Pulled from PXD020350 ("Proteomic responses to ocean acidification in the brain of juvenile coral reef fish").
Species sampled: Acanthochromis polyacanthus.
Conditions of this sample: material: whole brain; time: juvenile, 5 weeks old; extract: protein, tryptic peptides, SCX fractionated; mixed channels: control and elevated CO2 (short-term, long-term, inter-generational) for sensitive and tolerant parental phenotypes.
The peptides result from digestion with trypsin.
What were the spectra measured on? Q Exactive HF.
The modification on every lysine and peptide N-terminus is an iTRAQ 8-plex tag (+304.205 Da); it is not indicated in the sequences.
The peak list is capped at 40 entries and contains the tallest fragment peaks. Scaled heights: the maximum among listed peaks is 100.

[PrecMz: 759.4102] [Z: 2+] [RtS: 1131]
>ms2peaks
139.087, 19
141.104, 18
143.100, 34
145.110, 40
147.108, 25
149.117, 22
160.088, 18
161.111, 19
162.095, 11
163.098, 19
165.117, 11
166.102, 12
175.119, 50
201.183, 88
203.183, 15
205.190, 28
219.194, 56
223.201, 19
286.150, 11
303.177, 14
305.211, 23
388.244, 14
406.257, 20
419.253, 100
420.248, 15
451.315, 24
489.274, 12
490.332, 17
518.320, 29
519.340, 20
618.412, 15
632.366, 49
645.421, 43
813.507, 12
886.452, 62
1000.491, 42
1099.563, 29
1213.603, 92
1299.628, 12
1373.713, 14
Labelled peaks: 175.119: y1 | 286.150: y3-17 | 303.177: y3 | 305.211: whole tag | 419.253: b1 | 489.274: y5 | 490.332: a2 | 518.320: b2 | 632.366: b3 | 886.452: y8 | 1000.491: y9 | 1099.563: y10
Candidate sequences: {"NVNPNWSVGAR": "near certain"}
Chemical formula: C59[13C]7H104N21[15N]O19
Monoisotopic mass: 1516.8053 Da
Error: +0.3 ppm
Explained intensity: 37%
Bonds covered: 6 of 10
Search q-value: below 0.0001
Neutral mass: 1516.806 Da